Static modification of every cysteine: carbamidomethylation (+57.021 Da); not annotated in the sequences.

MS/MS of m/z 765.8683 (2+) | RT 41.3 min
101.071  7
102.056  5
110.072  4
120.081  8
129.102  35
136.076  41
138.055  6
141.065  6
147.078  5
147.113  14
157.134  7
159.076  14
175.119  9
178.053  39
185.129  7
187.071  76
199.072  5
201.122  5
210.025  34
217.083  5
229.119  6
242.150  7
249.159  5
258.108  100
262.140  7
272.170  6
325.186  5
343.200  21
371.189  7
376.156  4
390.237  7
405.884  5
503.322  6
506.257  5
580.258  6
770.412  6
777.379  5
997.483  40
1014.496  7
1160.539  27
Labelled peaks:
147.113,y1 +K
262.140,y2 +D
390.237,y3 +K
503.322,y4 +L
777.379,y6 +CN
997.483,y8 +GY
1160.539,y9 +Y
187.071,b2 +GE
258.108,b3 +A
371.189,b4 +L
129.102,y1-18
159.076,a2
343.200,a4
157.134,int. AL-28
185.129,int. AL
102.056,imm E
136.076,imm Y
Top hit: GEALYGYCNLKDK
Confidence: 99%
PTMs: only the fixed ones | Formula: C67H103N17O22S | Mass error: +2.4 ppm | Matched intensity: 68% | Protein: Zinc finger CCCH-type antiviral protein 1-like (ZC3HAV1L, Q96H79) | Protein positions: 175-187 | Observed mass: 1529.722 Da

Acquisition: Sample from Homo sapiens. Sample conditions: material: colon tissue; method: LC-MS/MS, Q Exactive HF. The protease used was trypsin. Spectra were acquired by HCD fragmentation.